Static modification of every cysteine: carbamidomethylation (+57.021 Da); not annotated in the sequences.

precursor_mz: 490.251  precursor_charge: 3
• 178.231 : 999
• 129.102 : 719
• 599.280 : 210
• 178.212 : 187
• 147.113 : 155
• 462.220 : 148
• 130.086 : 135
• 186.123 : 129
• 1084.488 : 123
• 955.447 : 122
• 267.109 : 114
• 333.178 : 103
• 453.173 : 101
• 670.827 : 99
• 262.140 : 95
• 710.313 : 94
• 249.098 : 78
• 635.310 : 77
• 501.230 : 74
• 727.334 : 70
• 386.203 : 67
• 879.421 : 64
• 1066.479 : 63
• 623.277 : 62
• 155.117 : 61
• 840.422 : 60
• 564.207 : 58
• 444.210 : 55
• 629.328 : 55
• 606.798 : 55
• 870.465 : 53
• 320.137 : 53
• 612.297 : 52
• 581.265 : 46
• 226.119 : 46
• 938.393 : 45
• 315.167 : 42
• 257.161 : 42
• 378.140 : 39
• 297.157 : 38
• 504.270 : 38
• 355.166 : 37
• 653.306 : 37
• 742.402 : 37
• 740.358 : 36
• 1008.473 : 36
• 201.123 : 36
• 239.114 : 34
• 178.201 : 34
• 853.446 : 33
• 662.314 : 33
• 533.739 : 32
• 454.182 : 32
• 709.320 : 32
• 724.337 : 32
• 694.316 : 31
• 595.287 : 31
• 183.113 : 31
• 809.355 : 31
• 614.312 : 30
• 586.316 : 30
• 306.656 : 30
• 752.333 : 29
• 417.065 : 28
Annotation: 147.113: y1 +K | 262.140: y2 +D | 333.178: y3 +A | 462.220: y4 +E | 599.280: y5 +H | 727.334: y6 +Q | 840.422: y7 +I | 955.447: y8 +D | 1084.488: y9 +E | 606.798: y10^2 +K | 635.310: y11^2 +G | 670.827: y12^2 +A | 257.161: b3 +KAG | 629.328: b6 +KED | 315.167: b6^2 | 742.402: b7 +I | 870.465: b8 +Q | 504.270: b9^2 +H | 129.102: y1-18 | 130.086: y1-17 | 444.210: y4-18 | 581.265: y5-18 | 709.320: y6-18 | 710.313: y6-17 | 355.166: y6-18^2 | 1066.479: y9-18 | 533.739: y9-18^2 | 662.314: y12-17^2 | 183.113: b2-17 | 612.297: b6-17 | 306.656: b6-17^2 | 853.446: b8-17 | 653.306: b12-17^2 | 186.123: int. GK | 239.114: int. HE-28 | 249.098: int. HE-18 | 267.109: int. HE | 386.203: int. AGKE | 453.173: int. HEAD
Possible peptides:
  KAGKEDIQHEADK [99%]
PTMs: none; Monoisotopic mass: 1467.7318 Da; Explained intensity: 62%; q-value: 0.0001; Neutral mass: 1467.731 Da; Residues the ladder does not order: none

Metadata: Sample origin: Arabidopsis thaliana. Sample details: strain: Col-0; method: IP-MS, 140 min gradient, Orbitrap. Digested with trypsin. Fragmentation by HCD.